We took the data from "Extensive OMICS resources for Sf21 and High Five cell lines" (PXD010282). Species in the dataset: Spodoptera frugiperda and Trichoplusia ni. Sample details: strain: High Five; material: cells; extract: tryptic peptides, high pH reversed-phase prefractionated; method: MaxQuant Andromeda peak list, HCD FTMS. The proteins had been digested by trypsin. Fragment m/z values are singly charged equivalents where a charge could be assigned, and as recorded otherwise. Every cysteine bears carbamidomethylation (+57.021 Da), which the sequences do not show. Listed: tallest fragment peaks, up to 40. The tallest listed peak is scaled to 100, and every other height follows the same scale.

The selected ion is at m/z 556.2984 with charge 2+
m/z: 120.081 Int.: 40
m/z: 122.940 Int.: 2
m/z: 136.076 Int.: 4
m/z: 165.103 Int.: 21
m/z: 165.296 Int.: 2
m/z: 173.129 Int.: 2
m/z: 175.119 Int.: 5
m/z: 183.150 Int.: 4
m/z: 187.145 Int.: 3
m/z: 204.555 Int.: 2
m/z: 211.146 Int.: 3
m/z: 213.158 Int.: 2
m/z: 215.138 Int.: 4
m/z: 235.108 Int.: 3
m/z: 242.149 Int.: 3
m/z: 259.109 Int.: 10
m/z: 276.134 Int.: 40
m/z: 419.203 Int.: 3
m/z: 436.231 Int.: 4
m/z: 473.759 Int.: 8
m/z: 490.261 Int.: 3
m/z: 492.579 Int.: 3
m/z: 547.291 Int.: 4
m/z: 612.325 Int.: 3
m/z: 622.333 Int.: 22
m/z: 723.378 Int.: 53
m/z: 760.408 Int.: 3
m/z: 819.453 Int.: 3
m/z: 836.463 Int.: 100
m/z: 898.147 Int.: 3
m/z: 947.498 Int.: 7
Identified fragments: {"y7": 836.463, "y6": 723.378, "immonium F": 120.081, "b2": 276.134, "y5": 622.333, "b2-NH3": 259.109, "y8-H2O²⁺": 473.759, "y8-NH3": 947.498, "y1": 175.119, "y3": 436.231, "p-H2O²⁺": 547.291, "int(LT)": 215.138, "int(QL)": 242.149, "y3-NH3": 419.203, "int(LT-CO)": 187.145, "b4": 490.261}
Top hit: FQLTSVFNR
Posterior probability: 0.99
Modified residues: none | Share of listed intensity explained: 84% | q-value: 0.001 | Neutral mass: 1110.582 Da | Stretches of unproven order: F1-Q2, S5-V6, F7-N8